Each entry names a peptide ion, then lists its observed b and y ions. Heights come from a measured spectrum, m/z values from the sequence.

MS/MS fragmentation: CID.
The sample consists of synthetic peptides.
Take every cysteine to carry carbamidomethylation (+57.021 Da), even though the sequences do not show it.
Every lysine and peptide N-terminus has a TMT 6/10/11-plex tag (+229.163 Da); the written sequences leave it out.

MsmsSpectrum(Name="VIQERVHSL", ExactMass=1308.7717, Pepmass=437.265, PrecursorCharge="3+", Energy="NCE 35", mz_values=np.array([132.102,219.134,306.185,329.239,356.193,370.706,428.266,442.323,477.800,546.330,570.381,589.846,699.424,740.405]), intensity_values=np.array([2,18,2,3,7,13,10,3,10,100,2,43,3,1]), ann=["y1","y2","y5++","b1","y3","y6++","b5++","b2","b6++","b7++","b3","b8++","b4","y6"])

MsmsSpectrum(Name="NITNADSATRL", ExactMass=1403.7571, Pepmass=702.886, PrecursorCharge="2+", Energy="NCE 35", mz_values=np.array([344.213,457.297,460.288,474.741,531.283,547.320,558.345,637.339,662.347,672.388,733.384,743.425,847.427,858.452,945.484,948.474,1016.521,1061.559,1117.569]), intensity_values=np.array([16,12,3,5,5,100,8,58,18,77,1,11,4,93,5,11,5,7,3]), ann=["b1","b2","y4","y9++","y10++","y5","b3","b10++","y6","b4","y7","b5","y8","b6","b7","y9","b8","y10","b9"])

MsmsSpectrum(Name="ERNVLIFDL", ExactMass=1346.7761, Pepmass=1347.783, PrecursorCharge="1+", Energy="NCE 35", mz_values=np.array([515.314,841.509,954.593,989.578,1101.662,1216.689]), intensity_values=np.array([1,2,2,8,4,100]), ann=["b2","b5","b6","y8","b7","b8"])

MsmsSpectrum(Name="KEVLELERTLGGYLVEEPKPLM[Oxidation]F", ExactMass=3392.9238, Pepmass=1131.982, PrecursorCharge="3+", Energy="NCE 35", mz_values=np.array([716.471,835.516,892.538,974.069,977.569,1030.611,1048.077,1057.666,1080.146,1106.612,1112.598,1144.667,1169.140,1170.750,1209.188,1235.654,1299.792,1436.344]), intensity_values=np.array([6,6,6,19,25,38,12,19,50,6,19,44,6,6,100,6,12,31]), ann=["b2","b10++","b12++","b13++","y6","b14++","y16++","b5","b15++","y7","y17++","b16++","y18++","b6","b17++","y8","b7","b19++"])

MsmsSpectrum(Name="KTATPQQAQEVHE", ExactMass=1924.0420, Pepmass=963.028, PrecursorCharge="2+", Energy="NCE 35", mz_values=np.array([285.119,384.188,513.230,543.340,587.428,607.369,641.289,642.887,688.476,706.917,712.326,759.513,771.438,820.972,840.385,860.561,889.502,1065.496,1085.672,1166.544,1213.730,1237.581,1284.768,1338.628,1412.826,1541.869,1640.937]), intensity_values=np.array([4,4,2,3,11,5,1,6,3,23,6,10,100,84,2,32,56,16,7,4,8,1,8,3,6,10,16]), ann=["y2","y3","y4","b6++","b1","b7++","y5","b8++","b2","b9++","y6","b3","b10++","b11++","y7","b4","b12++","y9","b6","y10","b7","y11","b8","y12","b9","b10","b11"])

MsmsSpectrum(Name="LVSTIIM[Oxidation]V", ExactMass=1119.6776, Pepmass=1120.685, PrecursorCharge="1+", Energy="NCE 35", mz_values=np.array([343.254,442.323,529.355,630.402,743.486,778.438,856.570,1003.606]), intensity_values=np.array([3,9,6,19,55,2,81,100]), ann=["b1","b2","b3","b4","b5","y7","b6","b7"])

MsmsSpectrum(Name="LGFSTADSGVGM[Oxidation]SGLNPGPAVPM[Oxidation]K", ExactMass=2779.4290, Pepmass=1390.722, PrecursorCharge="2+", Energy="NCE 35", mz_values=np.array([547.344,620.364,634.376,719.432,735.424,806.461,887.522,921.488,944.544,1008.520,1023.513,1041.596,1065.541,1155.639,1164.610,1221.631,1268.723,1325.745,1368.667,1412.777,1455.699,1512.720,1616.834,1625.804,1739.847,1772.924,1836.900,1859.956,1893.921,1974.983]), intensity_values=np.array([5,82,5,7,7,11,16,100,9,12,4,84,12,14,33,11,2,9,5,4,5,5,9,19,81,4,2,21,12,2]), ann=["b3","y3","b4","y4","b5","b6","y6","b7","y7","b8","y19++","y8","b9","y9","b10","b11","y10","y11","b12","y12","b13","b14","y14","b15","b16","y16","b17","y17","b18","y18"])

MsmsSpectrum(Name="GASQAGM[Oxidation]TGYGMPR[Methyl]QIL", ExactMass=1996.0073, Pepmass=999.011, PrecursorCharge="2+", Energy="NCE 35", mz_values=np.array([287.192,358.229,445.261,543.361,573.319,575.308,640.414,644.357,701.378,771.455,812.892,820.400,828.476,848.413,855.919,876.922,933.464,949.461,991.539,1006.482,1048.561,1149.609,1169.546,1226.567,1296.644,1353.665,1357.608,1424.703,1454.661,1552.761,1639.793,1710.830,1865.920]), intensity_values=np.array([2,14,20,5,38,1,74,38,17,5,19,6,33,19,2,43,100,22,17,9,30,23,12,15,9,29,66,18,3,10,13,4,2]), ann=["b1","b2","b3","y4","b4","y10++","y5","b5","b6","y6","b14++","y15++","y7","b7","y16++","b15++","b16++","b8","y8","b9","y9","y10","b10","b11","y11","y12","b12","y13","b13","y14","y15","y16","b16"])